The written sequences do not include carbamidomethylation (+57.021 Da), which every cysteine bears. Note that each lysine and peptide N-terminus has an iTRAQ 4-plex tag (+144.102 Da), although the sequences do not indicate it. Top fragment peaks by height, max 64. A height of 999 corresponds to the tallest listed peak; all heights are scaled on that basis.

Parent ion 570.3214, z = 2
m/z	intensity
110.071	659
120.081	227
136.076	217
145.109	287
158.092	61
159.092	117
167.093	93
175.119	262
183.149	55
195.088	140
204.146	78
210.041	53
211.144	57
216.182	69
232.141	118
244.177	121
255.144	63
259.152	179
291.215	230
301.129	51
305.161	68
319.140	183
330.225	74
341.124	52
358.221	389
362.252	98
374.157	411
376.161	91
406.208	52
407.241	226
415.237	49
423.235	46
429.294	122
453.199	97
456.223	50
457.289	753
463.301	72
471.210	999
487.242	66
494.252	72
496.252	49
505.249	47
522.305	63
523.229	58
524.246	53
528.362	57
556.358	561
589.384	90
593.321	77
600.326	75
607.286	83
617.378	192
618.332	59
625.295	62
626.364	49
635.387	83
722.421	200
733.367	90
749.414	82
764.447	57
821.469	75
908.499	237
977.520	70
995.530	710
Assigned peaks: y1 (175.12); y3 (423.24); y4 (522.31); y5 (635.39); y6 (722.42); y7 (908.50); b1 (232.14); b3 (505.25); b4 (618.33); y1-17 (158.09); y2-17 (305.16); y3-17 (406.21); y5-18 (617.38); b3-18 (487.24); b4-18 (600.33); a1 (204.15); immonium F (120.08); immonium W (159.09); whole tag (145.11)
Call: SWSLVTFR (prob. 99%)
Elemental formula: C51[13C]3H82N13[15N]O13; Monoisotopic mass: 1138.6257 Da; Precursor mass error: +2.3 ppm; Explained intensity: 23%; Organism: Mus musculus; Measured neutral mass: 1138.628 Da

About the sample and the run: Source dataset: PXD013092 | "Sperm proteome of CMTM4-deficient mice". The sample comes from Mus musculus. Recorded for this sample: material: sperm; itraq mix: Cmtm4 knockout and wild type. Proteolysis was carried out with trypsin. Recorded on Q Exactive.